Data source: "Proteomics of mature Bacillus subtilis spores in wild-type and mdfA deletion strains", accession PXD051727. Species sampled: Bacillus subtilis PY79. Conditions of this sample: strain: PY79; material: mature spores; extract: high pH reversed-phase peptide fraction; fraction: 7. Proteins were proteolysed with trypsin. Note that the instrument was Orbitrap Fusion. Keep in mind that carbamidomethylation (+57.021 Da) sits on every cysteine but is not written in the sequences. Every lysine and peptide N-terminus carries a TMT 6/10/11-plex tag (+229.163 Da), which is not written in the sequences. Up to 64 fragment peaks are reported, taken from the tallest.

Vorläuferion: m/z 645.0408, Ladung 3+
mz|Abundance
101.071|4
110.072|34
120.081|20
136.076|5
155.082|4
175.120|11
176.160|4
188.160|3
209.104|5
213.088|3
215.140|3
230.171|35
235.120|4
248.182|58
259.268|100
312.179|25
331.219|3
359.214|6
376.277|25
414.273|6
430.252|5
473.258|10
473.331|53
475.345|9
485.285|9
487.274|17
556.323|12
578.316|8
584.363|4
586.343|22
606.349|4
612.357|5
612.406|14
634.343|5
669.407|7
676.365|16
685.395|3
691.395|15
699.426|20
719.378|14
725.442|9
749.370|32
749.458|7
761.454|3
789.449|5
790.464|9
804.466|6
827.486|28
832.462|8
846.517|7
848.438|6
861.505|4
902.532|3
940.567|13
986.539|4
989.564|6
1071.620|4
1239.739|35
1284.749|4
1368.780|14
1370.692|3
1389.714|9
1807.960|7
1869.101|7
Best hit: NEILQLMM[Oxidation]IEPK
Confidence in the match: 75%
Other candidates: NEILQLM[Oxidation]MIEPK (prob. 15%)
Positional isomers that this scan does not fully resolve.
Protein's organism: Bacillus subtilis; Observed mass: 1932.101 Da
Peak labels for the first candidate: {"y1": 376.28, "y2": 473.33, "b2": 473.26, "b3": 586.34, "b4": 699.43, "b5": 827.49, "b6": 940.57, "b7": 1071.62, "y3-H2O": 584.36, "imm Q": 101.07, "whole tag": 230.17}